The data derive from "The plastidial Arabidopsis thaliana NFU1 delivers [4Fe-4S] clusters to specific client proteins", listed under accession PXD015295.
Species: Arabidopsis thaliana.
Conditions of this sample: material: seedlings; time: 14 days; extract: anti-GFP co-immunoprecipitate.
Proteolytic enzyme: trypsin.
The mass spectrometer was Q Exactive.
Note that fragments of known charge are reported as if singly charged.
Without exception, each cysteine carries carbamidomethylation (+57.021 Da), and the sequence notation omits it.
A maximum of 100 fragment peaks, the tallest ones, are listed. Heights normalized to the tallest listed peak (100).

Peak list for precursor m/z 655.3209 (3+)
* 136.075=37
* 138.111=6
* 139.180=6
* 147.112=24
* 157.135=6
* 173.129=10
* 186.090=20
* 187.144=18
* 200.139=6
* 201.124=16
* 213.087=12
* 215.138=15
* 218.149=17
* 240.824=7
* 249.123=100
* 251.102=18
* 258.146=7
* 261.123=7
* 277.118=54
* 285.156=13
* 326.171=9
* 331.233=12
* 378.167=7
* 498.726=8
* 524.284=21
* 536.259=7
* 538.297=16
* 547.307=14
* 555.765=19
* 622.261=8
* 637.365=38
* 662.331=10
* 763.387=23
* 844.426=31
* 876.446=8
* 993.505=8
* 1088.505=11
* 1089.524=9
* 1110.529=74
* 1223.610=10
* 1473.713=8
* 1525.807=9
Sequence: FETLSYLPDLTDSELAK with a sodium ion in place of a proton (+21.982 Da); the site is not settled
Match confidence: 90%
Fragment matches:
m/z 147.112: y1
m/z 218.149: y2
m/z 331.233: y3
m/z 547.307: y5
m/z 662.331: y6
m/z 763.387: y7
m/z 1110.529: y10
m/z 555.765: y10^2
m/z 1223.610: y11
m/z 1473.713: y13
m/z 844.426: y15^2
m/z 277.118: b2
m/z 378.167: b3
m/z 1088.505: b9
m/z 200.139: y2-H2O
m/z 201.124: y2-NH3
m/z 498.726: y9-NH3^2
m/z 249.123: a2
m/z 187.144: TL-CO internal
m/z 215.138: TL internal
m/z 251.102: SY internal
m/z 136.075: immonium Y